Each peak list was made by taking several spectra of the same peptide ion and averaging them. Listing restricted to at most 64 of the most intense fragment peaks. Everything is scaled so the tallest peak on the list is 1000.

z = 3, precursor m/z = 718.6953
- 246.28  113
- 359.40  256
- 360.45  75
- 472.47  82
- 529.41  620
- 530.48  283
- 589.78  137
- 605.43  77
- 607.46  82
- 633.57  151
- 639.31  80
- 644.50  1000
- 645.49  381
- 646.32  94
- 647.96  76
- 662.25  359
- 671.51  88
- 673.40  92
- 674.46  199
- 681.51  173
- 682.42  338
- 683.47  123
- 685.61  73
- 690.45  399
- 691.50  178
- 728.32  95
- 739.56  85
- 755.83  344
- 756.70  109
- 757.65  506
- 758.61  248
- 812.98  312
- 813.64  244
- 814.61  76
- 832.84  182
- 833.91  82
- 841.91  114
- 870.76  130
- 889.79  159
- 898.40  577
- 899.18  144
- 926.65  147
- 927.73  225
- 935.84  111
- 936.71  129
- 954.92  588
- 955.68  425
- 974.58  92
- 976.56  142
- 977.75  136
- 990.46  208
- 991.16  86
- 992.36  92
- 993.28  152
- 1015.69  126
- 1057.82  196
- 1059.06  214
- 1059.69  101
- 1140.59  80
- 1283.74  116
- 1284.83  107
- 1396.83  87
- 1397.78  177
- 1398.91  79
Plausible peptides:
1. GIN(+0.98)EDGINYYSGLIDGLIAR: leaning, 70%
2. GINEDGIN(+0.98)YYSGLIDGLIAR: doubtful, 25%
Too few site-determining ions to place the modification firmly.
Protein: Myrosinase 2 (TGG2, Q9C5C2)
Organism: Arabidopsis thaliana
Interpreted peaks for the first candidate:
- y2, 246.28
- y3, 359.40
- y3 13C, 360.45
- y4, 472.47
- y5, 529.41
- y5 13C, 530.48
- y11++, 589.78
- b11-H2O++, 605.43
- y6, 644.50
- y6 13C, 645.49
- b7-H2O, 682.42
- b13-H2O++, 690.45
- y13++, 728.32
- y7-H2O, 739.56
- b14++, 755.83
- y7, 757.65
- y7 13C, 758.61
- y15++, 812.98
- b16++, 841.91
- y8 or y16++, 870.76
- b17-H2O++, 889.79
- b17++, 898.40
- y9, 927.73
- b18++, 954.92
- b10, 1140.59
- b13, 1397.78
- b13 13C, 1398.91

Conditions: Organism of origin: Arabidopsis thaliana. The method of fragmentation was CID. The fragment scans are low resolution (about ±0.5 m/z).